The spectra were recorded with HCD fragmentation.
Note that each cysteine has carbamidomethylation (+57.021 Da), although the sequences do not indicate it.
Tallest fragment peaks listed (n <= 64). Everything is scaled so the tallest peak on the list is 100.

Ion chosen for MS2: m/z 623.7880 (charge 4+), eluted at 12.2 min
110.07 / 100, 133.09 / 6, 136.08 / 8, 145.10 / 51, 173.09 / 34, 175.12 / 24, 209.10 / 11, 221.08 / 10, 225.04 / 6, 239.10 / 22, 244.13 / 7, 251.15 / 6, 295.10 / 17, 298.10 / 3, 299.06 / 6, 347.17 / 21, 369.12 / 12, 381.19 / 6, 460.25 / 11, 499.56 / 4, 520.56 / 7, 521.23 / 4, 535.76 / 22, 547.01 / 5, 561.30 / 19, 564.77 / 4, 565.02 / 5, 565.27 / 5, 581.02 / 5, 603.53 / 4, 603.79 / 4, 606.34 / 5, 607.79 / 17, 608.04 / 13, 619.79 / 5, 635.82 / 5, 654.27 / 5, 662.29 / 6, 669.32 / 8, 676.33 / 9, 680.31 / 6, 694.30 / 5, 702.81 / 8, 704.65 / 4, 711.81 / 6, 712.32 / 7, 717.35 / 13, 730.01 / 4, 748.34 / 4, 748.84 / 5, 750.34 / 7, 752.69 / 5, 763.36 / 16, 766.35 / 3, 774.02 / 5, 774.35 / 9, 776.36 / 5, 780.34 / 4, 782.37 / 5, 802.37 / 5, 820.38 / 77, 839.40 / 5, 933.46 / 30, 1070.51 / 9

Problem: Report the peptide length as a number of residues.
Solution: It contains 22 residues.

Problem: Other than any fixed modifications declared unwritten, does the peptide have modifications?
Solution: Yes. Mods: oxidation on M7.

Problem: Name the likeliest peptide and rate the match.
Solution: TAAHCKM[Oxidation]NEYTVHLGSDTLGDR
Match confidence: firm
Next best: nothing close

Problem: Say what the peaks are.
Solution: immonium H (110.07) | y8 (820.38) | a2 (145.10) | b2 (173.09) | y9 (933.46) | y1 (175.12) | y10 2+ (535.76) | y3 (347.17) | y5 (561.30) | p-CH4SO 4+ (607.79) | y7 (763.36) | p-CH4SO 4+ iso1 (608.04) | y13 2+ (717.35) | int. AH (209.10) | y4 (460.25) | y10 (1070.51) | y20 3+ iso1 (774.35) | y6 (676.33) | immonium Y (136.08) | b12-H2O 2+ (702.81) | b6 (669.32) | b13 3+ (520.56) | b12 2+ iso1 (712.32) | b3 (244.13) | y19 3+ (750.34) | b12 2+ (711.81) | int. HL (251.15) | b4 (381.19) | y12 2+ (635.82) | y20 3+ (774.02) | y8-H2O (802.37) | b13 2+ (780.34) | y18 3+ (704.65) | int. HC (298.10)

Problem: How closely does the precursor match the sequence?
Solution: m/z calculated: 623.7878. Resulting error: +0.4 ppm.

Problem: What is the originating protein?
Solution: Kallikrein-7 (KLK7, P49862), residues 67 to 88.

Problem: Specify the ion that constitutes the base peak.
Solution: m/z 110.07 is identified as immonium H, representing the immonium ion of histidine.